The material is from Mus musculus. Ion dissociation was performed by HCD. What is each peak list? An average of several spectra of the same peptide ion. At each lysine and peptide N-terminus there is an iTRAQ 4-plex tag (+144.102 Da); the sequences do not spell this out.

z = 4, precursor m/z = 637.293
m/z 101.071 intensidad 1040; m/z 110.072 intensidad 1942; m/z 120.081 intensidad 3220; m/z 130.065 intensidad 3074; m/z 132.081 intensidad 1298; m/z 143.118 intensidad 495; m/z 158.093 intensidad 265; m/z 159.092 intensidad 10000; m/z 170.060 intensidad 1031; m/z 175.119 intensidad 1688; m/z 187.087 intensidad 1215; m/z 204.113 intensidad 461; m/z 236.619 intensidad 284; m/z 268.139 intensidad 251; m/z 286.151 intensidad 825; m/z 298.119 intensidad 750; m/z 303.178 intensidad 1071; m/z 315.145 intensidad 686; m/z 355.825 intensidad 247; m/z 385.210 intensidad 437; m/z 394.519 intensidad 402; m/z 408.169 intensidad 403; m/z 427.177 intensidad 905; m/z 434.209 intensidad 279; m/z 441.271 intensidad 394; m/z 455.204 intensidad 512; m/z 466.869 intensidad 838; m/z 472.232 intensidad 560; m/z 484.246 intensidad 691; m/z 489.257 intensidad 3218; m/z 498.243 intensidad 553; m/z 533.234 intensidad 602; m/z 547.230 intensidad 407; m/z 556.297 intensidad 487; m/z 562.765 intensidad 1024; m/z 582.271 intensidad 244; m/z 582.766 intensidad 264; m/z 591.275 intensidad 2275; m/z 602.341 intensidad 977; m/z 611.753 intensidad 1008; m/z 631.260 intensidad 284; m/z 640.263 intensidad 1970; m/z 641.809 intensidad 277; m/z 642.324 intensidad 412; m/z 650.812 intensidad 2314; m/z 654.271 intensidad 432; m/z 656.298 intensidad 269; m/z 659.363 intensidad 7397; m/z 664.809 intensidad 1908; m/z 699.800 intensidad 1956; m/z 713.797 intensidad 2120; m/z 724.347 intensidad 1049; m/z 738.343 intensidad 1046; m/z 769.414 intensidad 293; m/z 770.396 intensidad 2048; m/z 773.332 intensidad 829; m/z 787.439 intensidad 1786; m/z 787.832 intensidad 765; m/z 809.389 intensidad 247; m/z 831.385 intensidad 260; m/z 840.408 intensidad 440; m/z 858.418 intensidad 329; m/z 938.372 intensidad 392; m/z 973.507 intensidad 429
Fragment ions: 175.119 = y1 +R, 303.178 = y2 +Q, 489.257 = y3 +W, 602.341 = y4 +L, 659.363 = y5 +G, 973.507 = y7 +WQ, 654.271 = b4, 547.230 = b8(2+), 611.753 = b9(2+) +E, 408.169 = b9(3+), 640.263 = b10(2+) +G, 427.177 = b10(3+), 713.797 = b11(2+) +F, 158.093 = y1-NH3, 286.151 = y2-NH3, 472.232 = y3-NH3, 236.619 = y3-NH3(2+), 770.396 = y6-NH3, 441.271 = b3-H3PO4, 556.297 = b4-H3PO4, 858.418 = b7-H3PO4, 498.243 = b8-H3PO4(2+), 562.765 = b9-H3PO4(2+), 591.275 = b10-H3PO4(2+), 631.260 = b10-H2O(2+), 664.809 = b11-H3PO4(2+), 738.343 = b12-H3PO4(2+), 831.385 = b13-H3PO4(2+), 315.145 = internal WQ, 101.071 = Q immonium, 110.072 = H immonium, 120.081 = F immonium, 159.092 = W immonium
Peptide: RAS(ph)DSNTHEGFFWQGLWQR
Confidence: likely
Lower-ranked matches: RASDS(ph)NTHEGFFWQGLWQR [unlikely]; RASDSNT(ph)HEGFFWQGLWQR [unlikely]
Localization is not certain.
Taxon: Mus musculus